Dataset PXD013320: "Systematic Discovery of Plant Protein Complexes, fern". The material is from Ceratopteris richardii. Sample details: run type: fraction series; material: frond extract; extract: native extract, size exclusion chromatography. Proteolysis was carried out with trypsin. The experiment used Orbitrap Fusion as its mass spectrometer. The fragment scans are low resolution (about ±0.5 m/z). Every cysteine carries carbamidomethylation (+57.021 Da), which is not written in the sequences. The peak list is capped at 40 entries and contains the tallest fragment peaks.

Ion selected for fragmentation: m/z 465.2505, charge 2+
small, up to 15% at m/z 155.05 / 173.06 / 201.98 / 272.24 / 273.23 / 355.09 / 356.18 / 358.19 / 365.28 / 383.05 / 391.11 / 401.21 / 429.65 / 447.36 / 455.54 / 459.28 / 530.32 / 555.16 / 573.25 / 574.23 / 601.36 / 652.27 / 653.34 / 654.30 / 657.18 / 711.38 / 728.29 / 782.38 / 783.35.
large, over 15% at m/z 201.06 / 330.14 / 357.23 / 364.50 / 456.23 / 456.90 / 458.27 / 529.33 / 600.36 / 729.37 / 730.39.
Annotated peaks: 173.06 (a2), 201.06 (b2), 330.14 (b3), 357.23 (y3), 358.19 (y3 M+1), 383.05 (b4-H2O), 401.21 (b4), 429.65 (y8(2+)), 456.23 (p-H2O(2+)), 458.27 (y4), 459.28 (y4 M+1), 529.33 (y5), 530.32 (y5 M+1), 555.16 (b6-H2O), 573.25 (b6), 574.23 (b6 M+1), 600.36 (y6), 601.36 (y6 M+1), 652.27 (b7-H2O), 711.38 (y7-H2O), 729.37 (y7), 730.39 (y7 M+1), 783.35 (b8)
Candidates, best first:
  AEEAATPLK, confident, 99%
Elemental formula: C40H68N10O15
Theoretical neutral mass: 928.4866 Da
Precursor mass error: -0.1 ppm
Explained intensity: 77%
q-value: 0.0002
Organism: Ceratopteris richardii
Precursor neutral mass: 928.486 Da